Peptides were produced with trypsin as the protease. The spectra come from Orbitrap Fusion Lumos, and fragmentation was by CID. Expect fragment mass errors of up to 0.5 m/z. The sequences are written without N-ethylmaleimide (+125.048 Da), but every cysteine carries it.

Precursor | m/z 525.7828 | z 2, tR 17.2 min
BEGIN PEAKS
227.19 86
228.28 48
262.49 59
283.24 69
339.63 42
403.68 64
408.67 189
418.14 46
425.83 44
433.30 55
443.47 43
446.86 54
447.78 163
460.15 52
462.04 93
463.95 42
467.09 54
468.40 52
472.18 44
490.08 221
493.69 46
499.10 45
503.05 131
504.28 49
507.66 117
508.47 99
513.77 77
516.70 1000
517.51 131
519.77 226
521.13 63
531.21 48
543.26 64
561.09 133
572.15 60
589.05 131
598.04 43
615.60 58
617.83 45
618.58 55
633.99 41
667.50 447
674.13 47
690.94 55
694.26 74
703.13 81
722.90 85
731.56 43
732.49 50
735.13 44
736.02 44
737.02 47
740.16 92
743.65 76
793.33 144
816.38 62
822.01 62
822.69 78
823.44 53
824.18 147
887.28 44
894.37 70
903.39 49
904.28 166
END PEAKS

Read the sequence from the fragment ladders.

Precursor neutral mass is 1049.551 Da (m/z 525.7828, charge state 2+).

Stepping through the y ions from the C-terminus, beginning from water plus a proton (19.018):
y 490.08: +471.06 = an unassigned stretch
y 589.05: +98.97 = V
y 703.13: +114.08 = N
y 816.38: +113.25 = L/I
y 903.39: +87.01 = S
What remains between the final y ion and the whole peptide (MH+)? 147.17 = F

The b-ion series, read from the N-terminus, with a start of 1.007 (one proton):
b 462.04: +461.03 = an unassigned stretch
b 561.09: +99.05 = V
b 904.28: +343.19 = possibly C(+125.05) + D
Going from the last b ion to the whole peptide (MH+ minus water): 128.27 = K/Q

So far the sequence reads FSLNV[gap 343.19](K/Q), with masses in place of the unread parts. Read L as L or I.

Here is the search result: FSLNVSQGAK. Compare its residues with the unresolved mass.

- SQGA: calculated 343.149, observed 343.19
The peptide's calculated mass is 1049.551 Da.

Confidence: confident
Identified fragments:
490.08,y5
589.05,y6 +V
703.13,y7 +N
816.38,y8 +L
408.67,y8^2
903.39,y9 +S
462.04,b4
561.09,b5 +V
904.28,b9
572.15,y6-NH3
887.28,b9-NH3
516.70,prec-H2O^2